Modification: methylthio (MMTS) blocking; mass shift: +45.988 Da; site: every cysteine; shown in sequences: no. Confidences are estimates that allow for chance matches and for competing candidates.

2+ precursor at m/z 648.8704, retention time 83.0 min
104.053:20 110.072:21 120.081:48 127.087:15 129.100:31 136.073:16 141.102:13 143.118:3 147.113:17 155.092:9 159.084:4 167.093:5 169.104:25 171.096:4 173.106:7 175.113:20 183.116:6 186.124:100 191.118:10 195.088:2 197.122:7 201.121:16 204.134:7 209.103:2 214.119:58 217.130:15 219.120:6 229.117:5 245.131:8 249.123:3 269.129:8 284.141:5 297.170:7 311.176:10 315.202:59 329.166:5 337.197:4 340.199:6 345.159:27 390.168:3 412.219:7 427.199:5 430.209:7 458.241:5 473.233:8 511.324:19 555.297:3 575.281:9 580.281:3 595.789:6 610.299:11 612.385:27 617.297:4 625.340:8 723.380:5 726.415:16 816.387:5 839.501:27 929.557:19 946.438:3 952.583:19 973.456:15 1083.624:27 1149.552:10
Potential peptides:
1. NVMILTNPVPAK 99%
PTMs: none
Formula: C58H101N15O16S
Precursor mass error: -0.7 ppm
Explained intensity: 47%
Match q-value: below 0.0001
Protein match: Testin (TES, Q90YH9)
Organism: Gallus gallus
Order taken from the database: N1-V2, T6-N7, P8-V9, P10-A11
Annotated peaks:
186.124: a(2)
315.202: y(3)
214.119: b(2)
345.159: b(3)
839.501: y(8)
1083.624: y(10)
104.053: immonium M
511.324: y(5)
952.583: y(9)
147.113: y(1)
726.415: y(7)
201.121: y(2)-NH3
245.131: int(MI)
412.219: int(TNPV)
458.241: b(4)

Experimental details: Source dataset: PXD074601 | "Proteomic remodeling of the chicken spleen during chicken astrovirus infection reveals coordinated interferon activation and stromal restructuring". Origin (species): Gallus gallus. Experimental condition: strain: specific-pathogen-free White Leghorn; material: spleen; time: 4 days post-infection. Digestion protease: trypsin. Mass spectrometer: Q Exactive.